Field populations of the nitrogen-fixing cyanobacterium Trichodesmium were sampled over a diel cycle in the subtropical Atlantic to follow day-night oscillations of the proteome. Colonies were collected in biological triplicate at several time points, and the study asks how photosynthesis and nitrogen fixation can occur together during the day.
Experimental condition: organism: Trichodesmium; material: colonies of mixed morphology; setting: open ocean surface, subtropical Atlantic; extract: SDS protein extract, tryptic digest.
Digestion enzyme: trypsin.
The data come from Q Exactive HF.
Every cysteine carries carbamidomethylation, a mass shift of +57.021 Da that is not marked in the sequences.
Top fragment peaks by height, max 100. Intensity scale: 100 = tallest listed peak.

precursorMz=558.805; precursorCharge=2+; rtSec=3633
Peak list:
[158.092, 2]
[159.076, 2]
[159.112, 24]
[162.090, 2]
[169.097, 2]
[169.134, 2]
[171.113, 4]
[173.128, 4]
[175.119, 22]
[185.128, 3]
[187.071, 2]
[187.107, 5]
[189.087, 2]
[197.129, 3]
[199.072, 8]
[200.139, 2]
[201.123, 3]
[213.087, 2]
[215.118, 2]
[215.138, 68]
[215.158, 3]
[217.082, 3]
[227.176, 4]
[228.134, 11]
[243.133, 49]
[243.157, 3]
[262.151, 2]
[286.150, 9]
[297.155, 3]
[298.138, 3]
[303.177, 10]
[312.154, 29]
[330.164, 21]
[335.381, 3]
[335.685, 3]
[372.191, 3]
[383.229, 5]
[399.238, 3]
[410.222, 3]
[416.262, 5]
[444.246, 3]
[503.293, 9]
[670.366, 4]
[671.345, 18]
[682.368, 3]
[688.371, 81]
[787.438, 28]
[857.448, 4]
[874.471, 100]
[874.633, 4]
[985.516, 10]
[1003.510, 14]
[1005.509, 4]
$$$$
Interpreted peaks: 175.119: y1 +R, 303.177: y2 +Q, 416.262: y3 +L, 503.293: y4 +S, 688.371: y6 +QG, 787.438: y7 +V, 874.471: y8 +S, 1003.510: y9 +E, 243.133: b2 +LE, 330.164: b3 +S, 158.092: y1-NH3, 286.150: y2-NH3, 399.238: y3-NH3, 670.366: y6-H2O, 671.345: y6-NH3, 335.685: y6-H2O++, 857.448: y8-NH3, 312.154: b3-H2O, 215.138: a2, 159.112: int. SV-CO, 169.097: int. SV-H2O, 173.128: int. SL-CO, 187.107: int. SV, 189.087: int. ES-CO, 199.072: int. ES-H2O, 200.139: int. VQ-CO, 201.123: int. SL, 217.082: int. ES, 228.134: int. VQ
Candidates, best first:
1. LESVQGSLQR 0.50
2. LESVQGSIQR 0.50
Mass alone cannot separate the I and L versions.